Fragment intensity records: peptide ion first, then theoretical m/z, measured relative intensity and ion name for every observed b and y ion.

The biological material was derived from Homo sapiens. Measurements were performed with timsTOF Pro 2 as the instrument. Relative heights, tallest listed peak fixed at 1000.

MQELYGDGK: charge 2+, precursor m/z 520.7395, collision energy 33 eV
539.25/1000 <y5>
260.11/568 <b2>
652.33/525 <y6>
376.18/518 <y4>
781.37/425 <y7>
389.15/353 <b3>
319.16/194 <y3>

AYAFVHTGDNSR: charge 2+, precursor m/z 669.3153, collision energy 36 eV
649.29/1000 <y6>
376.19/459 <y3>
235.11/404 <b2>
885.42/399 <y8>
786.35/381 <y7>
306.14/362 <b3>
552.28/349 <b5>
491.22/335 <y4>
1103.52/261 <y10>
453.21/216 <b4>
1076.48/206 <b10>
790.39/197 <b7>
548.24/193 <y5>
689.34/193 <b6>
1032.49/183 <y9>

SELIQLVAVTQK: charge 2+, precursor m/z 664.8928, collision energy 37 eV
546.32/1000 <y5>
217.08/772 <b2>
376.22/717 <y3>
886.54/565 <y8>
1112.70/554 <y10>
999.62/543 <y9>
330.17/402 <b3>
684.39/359 <b6>
758.48/315 <y7>
645.39/272 <y6>
571.31/239 <b5>

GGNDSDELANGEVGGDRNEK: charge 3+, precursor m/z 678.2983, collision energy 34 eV
679.84/1000 <y13++>
623.29/802 <y12++>
845.39/785 <y16++>
388.19/703 <y7++>
744.36/678 <y14++>
775.37/636 <y7>
530.75/620 <y10++>
661.33/620 <y5>
587.78/611 <y11++>
546.30/562 <y4>
229.09/554 <b3>
675.22/488 <b7>
431.15/463 <b5>
344.12/455 <b4>
1003.48/446 <y9>
902.90/421 <y17++>
801.87/380 <y15++>
874.44/215 <y8>
718.35/190 <y6>

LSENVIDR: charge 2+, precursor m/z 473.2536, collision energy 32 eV
832.42/1000 <y7>
616.34/854 <y5>
745.38/754 <y6>
403.23/437 <y3>
502.30/406 <y4>
290.15/186 <y2>
543.28/143 <b5>
444.21/103 <b4>

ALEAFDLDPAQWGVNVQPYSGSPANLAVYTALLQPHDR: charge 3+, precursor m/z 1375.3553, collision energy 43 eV
875.41/1000 <b8>
1135.58/990 <y21++>
889.98/804 <y16++>
385.21/755 <b4>
1199.61/559 <y22++>
524.26/500 <y4>
652.32/500 <y5>
1306.17/500 <y24++>
1312.70/441 <y11>
647.30/422 <b6>
1213.63/412 <y10>
765.40/392 <y6>
1384.21/382 <y26++>
949.52/294 <y8>
1005.52/245 <y19++>
1050.57/108 <y9>
1513.73/108 <b14>
878.48/88 <y7>

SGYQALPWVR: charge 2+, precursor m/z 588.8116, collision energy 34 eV
670.40/1000 <y5>
557.32/693 <y4>
869.50/561 <y7>
507.22/478 <b5>
620.30/454 <b6>
1032.56/434 <y8>
741.44/424 <y6>
436.18/346 <b4>
274.19/151 <y2>
460.27/44 <y3>